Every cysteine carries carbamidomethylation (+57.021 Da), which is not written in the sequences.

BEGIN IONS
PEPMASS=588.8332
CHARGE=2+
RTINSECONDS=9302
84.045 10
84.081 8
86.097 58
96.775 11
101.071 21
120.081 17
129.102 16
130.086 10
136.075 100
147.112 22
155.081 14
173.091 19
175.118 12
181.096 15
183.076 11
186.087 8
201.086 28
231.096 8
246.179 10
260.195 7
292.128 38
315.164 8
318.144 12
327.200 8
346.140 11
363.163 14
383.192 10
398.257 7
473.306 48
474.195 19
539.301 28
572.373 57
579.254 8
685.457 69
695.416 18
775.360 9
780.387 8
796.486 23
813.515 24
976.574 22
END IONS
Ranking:
1. EAYQLVGGLVK	50%
2. EAYQLVGAVVK	40%
More than one sequence is compatible with the scan.
Explained peaks for the first candidate:
  147.112 y1
  246.179 y2
  473.306 y5
  572.373 y6
  685.457 y7
  813.515 y8
  976.574 y9
  201.086 b2
  129.102 y1-H2O
  130.086 y1-NH3
  796.486 y8-NH3
  183.076 b2-H2O
  346.140 b3-H2O
  474.195 b4-H2O
  173.091 a2
  292.128 YQ internal
  327.200 LVGG internal
  363.163 AYQ internal
  84.045 immonium E-H2O
  84.081 immonium K-NH3
  86.097 immonium L/I
  101.071 immonium Q
  136.075 immonium Y

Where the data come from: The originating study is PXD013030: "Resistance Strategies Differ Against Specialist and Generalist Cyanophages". Conditions of this sample: organism: Synechococcus; treatment: cyanophage infection. Proteolysis: trypsin. MS/MS on Q Exactive, fragmentation by HCD.